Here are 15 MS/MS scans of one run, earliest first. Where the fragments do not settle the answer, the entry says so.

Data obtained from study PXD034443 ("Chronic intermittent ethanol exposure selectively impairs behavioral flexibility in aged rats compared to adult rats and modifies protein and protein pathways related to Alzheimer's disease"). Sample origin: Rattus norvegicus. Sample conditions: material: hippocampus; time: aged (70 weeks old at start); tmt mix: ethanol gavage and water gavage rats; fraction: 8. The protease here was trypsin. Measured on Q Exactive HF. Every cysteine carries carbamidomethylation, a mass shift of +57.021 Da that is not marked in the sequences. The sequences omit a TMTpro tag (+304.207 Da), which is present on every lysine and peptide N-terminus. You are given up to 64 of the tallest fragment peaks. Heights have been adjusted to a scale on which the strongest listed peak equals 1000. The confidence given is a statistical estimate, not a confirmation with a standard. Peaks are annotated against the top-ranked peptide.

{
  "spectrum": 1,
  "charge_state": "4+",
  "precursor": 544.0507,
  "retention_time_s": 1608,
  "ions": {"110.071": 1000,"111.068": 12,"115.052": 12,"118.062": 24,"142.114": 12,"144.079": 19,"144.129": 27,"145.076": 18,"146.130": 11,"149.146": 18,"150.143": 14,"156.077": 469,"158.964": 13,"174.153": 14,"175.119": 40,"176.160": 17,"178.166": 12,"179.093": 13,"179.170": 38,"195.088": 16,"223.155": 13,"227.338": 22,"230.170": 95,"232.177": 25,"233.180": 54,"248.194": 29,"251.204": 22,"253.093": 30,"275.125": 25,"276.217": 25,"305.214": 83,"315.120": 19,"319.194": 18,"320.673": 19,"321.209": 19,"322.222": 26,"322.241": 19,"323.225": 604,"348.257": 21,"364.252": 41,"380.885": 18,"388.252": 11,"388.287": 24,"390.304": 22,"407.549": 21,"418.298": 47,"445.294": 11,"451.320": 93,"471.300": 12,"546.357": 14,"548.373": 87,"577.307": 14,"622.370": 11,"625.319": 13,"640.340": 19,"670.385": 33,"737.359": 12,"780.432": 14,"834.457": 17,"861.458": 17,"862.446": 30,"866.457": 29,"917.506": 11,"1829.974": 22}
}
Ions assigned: none
Best hit: no peptide assigned

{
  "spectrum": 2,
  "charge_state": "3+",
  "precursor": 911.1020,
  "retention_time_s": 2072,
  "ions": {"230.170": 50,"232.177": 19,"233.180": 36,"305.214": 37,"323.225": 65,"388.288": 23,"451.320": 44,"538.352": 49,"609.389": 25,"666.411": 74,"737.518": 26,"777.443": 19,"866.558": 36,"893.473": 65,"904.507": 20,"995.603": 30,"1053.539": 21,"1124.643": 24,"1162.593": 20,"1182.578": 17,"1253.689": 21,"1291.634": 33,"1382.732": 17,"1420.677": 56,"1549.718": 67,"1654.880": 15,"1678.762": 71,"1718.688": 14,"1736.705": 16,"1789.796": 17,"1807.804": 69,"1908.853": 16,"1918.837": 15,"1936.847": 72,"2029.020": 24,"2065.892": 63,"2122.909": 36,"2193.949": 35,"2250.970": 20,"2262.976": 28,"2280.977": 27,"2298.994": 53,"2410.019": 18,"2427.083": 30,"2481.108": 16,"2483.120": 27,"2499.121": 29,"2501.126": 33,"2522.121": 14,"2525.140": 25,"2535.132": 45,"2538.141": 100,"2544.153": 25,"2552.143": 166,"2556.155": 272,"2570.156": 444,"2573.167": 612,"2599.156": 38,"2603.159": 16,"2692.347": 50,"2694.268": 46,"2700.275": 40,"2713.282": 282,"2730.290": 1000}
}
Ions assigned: none
Best hit: no peptide assigned

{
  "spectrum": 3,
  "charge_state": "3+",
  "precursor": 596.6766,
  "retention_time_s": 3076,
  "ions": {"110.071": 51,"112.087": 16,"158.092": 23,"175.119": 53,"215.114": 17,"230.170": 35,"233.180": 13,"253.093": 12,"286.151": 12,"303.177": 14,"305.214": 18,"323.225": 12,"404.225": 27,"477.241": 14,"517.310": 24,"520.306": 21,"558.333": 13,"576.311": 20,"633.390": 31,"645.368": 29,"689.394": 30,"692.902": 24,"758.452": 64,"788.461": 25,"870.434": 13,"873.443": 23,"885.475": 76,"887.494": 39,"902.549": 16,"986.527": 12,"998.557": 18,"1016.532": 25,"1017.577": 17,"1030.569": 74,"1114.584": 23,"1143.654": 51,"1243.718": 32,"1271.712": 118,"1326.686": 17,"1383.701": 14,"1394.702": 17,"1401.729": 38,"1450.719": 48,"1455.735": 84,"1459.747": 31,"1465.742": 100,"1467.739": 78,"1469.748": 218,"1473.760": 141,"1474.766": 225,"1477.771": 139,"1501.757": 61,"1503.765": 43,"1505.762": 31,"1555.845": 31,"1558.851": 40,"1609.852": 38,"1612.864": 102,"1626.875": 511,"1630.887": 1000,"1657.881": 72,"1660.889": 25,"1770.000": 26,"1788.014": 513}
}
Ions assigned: none
Best hit: no reliable match

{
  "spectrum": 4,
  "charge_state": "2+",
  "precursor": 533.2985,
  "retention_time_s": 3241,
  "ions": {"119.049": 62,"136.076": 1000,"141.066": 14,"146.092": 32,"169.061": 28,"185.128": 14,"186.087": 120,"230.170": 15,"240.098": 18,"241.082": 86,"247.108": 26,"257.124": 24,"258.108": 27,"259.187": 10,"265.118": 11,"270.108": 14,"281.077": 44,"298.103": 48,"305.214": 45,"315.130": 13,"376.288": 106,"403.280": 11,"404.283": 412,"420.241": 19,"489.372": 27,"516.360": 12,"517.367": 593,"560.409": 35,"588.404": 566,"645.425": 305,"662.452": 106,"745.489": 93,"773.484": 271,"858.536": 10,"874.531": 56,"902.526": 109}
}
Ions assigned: none
Best hit: not identified

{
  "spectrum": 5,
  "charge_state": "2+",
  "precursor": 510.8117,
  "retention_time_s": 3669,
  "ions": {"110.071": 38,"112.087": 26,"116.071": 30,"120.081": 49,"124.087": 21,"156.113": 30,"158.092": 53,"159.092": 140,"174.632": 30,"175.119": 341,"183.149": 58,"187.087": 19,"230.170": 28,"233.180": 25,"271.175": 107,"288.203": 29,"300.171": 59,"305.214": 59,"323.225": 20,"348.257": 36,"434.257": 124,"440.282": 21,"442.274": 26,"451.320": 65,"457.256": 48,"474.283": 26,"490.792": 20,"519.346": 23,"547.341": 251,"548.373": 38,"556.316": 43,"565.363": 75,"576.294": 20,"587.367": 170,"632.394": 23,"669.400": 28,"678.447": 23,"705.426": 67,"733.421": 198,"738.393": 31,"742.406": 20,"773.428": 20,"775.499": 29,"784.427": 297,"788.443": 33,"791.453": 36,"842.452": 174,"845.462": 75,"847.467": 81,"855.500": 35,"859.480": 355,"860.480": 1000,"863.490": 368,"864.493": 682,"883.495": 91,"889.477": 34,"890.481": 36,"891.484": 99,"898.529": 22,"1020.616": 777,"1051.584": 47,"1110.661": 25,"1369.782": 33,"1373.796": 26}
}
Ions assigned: none
Best hit: unknown

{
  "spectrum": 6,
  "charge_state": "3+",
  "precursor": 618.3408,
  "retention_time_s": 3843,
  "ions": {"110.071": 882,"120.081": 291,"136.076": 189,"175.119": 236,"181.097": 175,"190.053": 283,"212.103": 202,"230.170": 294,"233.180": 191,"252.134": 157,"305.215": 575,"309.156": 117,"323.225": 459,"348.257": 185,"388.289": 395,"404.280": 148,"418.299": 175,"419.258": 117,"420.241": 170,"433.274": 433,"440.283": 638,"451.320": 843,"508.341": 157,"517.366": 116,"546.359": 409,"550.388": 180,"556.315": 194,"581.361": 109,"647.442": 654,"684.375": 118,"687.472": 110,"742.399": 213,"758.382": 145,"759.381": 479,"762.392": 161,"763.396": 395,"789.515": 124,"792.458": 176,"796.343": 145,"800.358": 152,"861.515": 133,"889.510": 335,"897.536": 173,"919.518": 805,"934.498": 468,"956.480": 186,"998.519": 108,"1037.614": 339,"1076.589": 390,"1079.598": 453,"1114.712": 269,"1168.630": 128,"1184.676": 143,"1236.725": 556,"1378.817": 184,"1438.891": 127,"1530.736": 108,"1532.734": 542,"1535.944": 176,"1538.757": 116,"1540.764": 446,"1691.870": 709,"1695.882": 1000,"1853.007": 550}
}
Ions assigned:
451.32: y1
508.34: y2
998.52: y7
1168.63: y9
1853.01: precursor
305.22: intact tag
Best hit: EGPPLGGAQSM(+15.99)GK - 0.70; or anything else - 0.30

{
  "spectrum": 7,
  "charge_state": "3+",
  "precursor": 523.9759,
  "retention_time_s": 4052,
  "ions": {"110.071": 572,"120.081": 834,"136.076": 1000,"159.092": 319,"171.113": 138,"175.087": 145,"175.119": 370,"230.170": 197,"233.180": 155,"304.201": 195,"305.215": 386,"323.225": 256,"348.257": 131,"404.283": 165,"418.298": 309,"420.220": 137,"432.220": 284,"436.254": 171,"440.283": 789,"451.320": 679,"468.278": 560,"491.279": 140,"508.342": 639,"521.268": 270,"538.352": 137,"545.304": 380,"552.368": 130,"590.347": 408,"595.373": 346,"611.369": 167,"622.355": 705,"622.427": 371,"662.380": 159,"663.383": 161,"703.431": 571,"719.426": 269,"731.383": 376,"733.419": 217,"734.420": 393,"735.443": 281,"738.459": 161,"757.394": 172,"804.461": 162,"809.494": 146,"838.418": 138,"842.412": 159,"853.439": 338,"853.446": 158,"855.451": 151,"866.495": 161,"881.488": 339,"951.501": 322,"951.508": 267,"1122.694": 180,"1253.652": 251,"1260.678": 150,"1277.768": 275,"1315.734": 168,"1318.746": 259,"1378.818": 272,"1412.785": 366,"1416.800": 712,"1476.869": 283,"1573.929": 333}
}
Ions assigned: none
Best hit: no peptide assigned

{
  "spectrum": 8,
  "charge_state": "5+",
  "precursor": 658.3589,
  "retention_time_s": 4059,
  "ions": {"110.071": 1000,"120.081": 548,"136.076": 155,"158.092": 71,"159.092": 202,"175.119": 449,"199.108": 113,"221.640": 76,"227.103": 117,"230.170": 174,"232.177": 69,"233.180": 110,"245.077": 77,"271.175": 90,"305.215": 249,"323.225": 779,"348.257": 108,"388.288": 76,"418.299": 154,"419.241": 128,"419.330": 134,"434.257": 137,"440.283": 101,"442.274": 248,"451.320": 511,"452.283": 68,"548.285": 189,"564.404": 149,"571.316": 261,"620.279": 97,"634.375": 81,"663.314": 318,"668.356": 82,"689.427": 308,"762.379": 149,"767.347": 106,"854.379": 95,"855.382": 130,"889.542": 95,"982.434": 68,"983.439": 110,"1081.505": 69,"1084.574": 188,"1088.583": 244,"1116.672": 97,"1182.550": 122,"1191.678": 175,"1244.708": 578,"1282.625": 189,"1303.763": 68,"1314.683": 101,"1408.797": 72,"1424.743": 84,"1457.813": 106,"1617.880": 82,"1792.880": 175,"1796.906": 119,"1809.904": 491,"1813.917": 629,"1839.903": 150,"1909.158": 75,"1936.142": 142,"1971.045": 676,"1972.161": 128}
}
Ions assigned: none
Best hit: not identified
A peptide near this m/z would explain some peaks: RLDVTVQSFGWSDR (3+, m/z 657.35): y1 175.12, y5 620.28, b3 689.43, y6 767.35, y7 854.38, b5 889.54, y8 982.43, y9 1081.51, b7 1116.67, y10 1182.55

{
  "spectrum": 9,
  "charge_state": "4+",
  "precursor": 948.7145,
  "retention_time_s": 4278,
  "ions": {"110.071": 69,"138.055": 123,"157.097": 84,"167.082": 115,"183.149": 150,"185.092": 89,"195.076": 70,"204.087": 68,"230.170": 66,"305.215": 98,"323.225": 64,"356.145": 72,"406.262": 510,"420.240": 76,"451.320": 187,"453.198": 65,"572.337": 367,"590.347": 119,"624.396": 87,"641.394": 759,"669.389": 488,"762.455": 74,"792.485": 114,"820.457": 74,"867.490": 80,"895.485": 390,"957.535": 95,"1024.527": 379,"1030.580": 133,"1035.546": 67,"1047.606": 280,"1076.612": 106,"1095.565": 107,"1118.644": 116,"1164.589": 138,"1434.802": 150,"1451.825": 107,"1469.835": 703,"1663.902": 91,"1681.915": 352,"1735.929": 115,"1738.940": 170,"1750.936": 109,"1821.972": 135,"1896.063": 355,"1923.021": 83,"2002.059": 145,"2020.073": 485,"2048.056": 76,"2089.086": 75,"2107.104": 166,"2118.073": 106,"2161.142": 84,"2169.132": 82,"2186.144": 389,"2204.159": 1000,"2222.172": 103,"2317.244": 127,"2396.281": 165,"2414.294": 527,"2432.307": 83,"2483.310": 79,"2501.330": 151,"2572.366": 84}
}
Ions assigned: none
Best hit: unidentified

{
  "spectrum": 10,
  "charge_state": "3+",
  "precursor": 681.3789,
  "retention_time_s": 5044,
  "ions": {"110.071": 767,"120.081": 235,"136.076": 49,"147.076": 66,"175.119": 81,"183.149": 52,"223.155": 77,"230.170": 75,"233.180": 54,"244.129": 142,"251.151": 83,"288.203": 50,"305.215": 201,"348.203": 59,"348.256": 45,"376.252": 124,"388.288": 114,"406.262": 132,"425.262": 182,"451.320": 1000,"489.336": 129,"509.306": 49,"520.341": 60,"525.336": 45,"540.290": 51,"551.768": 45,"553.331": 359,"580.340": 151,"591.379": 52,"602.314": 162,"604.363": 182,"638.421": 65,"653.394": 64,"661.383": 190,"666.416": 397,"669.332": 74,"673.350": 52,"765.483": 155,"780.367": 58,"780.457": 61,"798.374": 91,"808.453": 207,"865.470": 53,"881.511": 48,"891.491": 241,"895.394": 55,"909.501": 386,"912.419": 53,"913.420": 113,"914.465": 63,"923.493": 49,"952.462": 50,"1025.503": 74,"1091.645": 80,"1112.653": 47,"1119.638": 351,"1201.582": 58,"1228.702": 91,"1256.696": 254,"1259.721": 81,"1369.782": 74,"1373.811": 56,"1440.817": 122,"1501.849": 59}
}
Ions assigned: none
Best hit: not identified

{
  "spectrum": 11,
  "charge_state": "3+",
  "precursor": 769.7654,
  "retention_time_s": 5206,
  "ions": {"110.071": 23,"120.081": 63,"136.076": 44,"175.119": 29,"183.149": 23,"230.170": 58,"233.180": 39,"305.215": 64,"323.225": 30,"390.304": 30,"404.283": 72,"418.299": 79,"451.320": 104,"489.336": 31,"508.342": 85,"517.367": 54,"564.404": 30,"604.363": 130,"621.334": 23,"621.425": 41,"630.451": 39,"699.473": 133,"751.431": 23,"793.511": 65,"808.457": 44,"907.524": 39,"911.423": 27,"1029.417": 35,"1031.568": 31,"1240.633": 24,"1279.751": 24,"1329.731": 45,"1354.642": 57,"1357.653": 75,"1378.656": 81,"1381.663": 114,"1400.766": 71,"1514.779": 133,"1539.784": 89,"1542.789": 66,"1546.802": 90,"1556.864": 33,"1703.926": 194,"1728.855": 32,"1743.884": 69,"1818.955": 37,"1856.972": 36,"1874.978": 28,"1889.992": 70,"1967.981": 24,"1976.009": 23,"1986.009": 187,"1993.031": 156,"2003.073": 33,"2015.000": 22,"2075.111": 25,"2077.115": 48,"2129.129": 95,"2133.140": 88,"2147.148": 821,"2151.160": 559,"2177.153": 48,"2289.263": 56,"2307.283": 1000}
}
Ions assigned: none
Best hit: no peptide assigned

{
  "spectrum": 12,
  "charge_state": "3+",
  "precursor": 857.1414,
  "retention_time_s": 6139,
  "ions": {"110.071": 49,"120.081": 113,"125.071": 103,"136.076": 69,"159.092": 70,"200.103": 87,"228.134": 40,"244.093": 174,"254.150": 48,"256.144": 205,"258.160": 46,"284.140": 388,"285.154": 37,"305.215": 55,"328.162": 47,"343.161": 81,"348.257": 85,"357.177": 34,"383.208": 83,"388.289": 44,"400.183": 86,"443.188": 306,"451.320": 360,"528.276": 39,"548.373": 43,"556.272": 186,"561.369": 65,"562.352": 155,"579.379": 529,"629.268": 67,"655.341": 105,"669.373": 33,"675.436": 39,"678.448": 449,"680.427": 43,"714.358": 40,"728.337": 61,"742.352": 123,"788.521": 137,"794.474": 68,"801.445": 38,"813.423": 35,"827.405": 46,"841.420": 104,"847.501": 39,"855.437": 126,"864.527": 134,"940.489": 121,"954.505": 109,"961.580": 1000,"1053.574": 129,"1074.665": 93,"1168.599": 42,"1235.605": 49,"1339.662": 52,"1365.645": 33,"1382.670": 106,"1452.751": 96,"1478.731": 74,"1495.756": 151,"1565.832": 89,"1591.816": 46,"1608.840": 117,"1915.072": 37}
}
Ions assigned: none
Best hit: no confident match

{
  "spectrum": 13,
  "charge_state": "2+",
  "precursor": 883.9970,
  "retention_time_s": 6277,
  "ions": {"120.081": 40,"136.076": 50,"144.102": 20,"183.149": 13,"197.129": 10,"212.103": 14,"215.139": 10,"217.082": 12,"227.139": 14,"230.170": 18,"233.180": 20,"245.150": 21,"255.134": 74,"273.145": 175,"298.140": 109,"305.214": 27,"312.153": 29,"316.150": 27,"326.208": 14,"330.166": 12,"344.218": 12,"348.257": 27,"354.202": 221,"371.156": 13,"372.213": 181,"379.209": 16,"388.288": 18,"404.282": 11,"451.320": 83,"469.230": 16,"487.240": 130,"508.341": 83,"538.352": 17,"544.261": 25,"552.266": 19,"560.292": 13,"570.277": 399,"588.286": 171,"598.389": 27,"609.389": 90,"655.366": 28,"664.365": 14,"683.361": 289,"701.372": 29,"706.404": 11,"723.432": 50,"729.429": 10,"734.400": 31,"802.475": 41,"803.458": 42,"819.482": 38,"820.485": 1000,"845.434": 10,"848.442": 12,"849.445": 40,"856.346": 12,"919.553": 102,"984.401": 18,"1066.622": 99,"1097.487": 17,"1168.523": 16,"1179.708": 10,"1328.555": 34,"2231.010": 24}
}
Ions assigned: none
Best hit: unknown

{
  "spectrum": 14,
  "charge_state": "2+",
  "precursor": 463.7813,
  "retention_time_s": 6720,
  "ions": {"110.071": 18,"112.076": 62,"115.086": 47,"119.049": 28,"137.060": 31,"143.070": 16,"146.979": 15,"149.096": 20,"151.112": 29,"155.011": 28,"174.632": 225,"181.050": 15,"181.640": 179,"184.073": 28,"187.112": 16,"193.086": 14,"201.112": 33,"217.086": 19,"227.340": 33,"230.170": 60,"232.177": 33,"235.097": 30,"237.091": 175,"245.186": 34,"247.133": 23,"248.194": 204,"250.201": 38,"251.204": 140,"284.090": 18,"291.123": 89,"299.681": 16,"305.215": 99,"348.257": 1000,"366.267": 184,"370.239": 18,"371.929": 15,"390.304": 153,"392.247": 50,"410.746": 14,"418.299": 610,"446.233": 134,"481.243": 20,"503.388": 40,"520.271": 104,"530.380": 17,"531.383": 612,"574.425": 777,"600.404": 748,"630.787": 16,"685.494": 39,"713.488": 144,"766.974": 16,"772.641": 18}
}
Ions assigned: none
Best hit: no reliable match

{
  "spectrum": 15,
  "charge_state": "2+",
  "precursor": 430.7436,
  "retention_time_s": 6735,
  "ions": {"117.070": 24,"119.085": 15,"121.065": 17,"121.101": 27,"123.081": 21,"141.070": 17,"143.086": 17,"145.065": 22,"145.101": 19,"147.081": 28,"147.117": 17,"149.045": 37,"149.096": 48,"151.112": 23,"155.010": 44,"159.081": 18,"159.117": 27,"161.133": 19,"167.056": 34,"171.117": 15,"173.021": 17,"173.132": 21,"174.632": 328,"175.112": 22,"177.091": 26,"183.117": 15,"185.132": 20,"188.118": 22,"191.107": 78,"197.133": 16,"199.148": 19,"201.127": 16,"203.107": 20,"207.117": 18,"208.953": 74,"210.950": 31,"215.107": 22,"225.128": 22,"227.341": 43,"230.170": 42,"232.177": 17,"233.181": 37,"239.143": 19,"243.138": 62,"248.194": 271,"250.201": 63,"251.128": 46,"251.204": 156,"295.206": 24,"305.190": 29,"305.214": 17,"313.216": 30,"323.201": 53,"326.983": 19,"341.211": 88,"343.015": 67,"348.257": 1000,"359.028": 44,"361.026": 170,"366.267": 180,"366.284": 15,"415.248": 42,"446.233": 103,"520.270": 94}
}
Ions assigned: none
Best hit: unidentified